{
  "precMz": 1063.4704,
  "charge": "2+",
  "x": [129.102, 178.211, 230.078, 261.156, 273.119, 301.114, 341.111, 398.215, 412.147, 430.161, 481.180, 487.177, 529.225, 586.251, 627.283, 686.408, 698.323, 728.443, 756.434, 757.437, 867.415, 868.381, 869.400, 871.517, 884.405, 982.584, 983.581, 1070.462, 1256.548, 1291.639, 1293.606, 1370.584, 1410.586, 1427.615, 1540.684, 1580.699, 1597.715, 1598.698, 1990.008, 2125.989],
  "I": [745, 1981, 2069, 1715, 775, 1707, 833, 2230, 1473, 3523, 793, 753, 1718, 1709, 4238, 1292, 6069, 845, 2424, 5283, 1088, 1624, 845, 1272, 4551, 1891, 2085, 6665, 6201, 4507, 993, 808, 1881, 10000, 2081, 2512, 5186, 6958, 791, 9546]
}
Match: N[Deamidated]GGAEVGLGNWGEWAGGDHNK
Probability: 95%
Modifications: deamidation on N1 | Elemental formula: C91H128N28O32 | Mass error: +0.6 ppm | Backbone bonds with an ion: 14 of 20 | Protein match: Glucosidase 2 subunit beta (LOC113496754, A0A7E5VUD8) | Protein positions: 437-457 | Taxon: Trichoplusia ni | Observed mass: 2124.926 Da | Order not shown by the fragments: N1-G3, G12-E13, G16-D18, N20-K21
Matched peaks: 1427.62 = y13, 1070.46 = y10, 1256.55 = y11, 698.32 = y7, 1597.72 = y15, 884.41 = y8, 627.28 = y6, 430.16 = b5, 1580.70 = y15-NH3, 398.22 = y3, 1540.68 = y14, 230.08 = b3, 1410.59 = b14-H2O, 529.23 = b6, 261.16 = y2, 586.25 = b7, 301.11 = b4, 412.15 = b5-H2O, 1370.58 = y12, 273.12 = a4, 129.10 = y1-H2O

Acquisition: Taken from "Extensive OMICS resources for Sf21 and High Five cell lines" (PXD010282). Organisms in this study: Spodoptera frugiperda and Trichoplusia ni. Experimental condition: strain: High Five; material: cells; extract: tryptic peptides, high pH reversed-phase prefractionated; method: MaxQuant Andromeda peak list, HCD FTMS. Protease used: trypsin. Fragment peaks have been charge-reduced to 1+ wherever their charge could be determined.